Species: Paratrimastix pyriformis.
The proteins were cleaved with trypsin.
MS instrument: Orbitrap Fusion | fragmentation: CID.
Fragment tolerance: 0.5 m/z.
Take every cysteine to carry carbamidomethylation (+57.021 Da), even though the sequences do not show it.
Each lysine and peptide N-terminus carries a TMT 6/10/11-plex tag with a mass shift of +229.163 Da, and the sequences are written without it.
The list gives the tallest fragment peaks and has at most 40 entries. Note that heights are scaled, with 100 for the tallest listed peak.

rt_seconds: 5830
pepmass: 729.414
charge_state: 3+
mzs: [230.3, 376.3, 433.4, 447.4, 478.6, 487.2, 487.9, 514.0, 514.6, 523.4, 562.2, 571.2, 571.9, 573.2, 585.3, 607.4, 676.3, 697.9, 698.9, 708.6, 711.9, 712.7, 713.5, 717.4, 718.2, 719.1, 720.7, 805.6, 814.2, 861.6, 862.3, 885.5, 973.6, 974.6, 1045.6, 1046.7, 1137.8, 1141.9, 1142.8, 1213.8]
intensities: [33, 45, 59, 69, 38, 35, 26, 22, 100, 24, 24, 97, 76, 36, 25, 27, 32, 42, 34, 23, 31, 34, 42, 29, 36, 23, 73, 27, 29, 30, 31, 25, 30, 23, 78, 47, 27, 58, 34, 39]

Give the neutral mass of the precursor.
The calculation (m/z − 1.00728) × 3 returns 2185.220 Da.

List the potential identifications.
EIIQCTAPAPSQTLAK (0.99)

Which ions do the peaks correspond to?
376.3 is y1, 447.4 is y2, 514.0 is y8-18^2+, 585.3 is b3, 713.5 is b4, 814.2 is b13^2+, 861.6 is b14-18^2+, 973.6 is y7, 1045.6 is b7, 1046.7 is b7 iso1, 1141.9 is y9, 1142.8 is y9 iso1, 1213.8 is b9

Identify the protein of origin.
Primary ciliary dyskinesia protein 1 (PAPYR_4220, A0ABQ8UKS9), residues 151 to 166.

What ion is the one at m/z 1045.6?
The peak at m/z 1045.6 is b7: the first 7 residues (EIIQCTA), charge 1+.

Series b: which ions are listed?
b3, b4, b7, b9 and b13.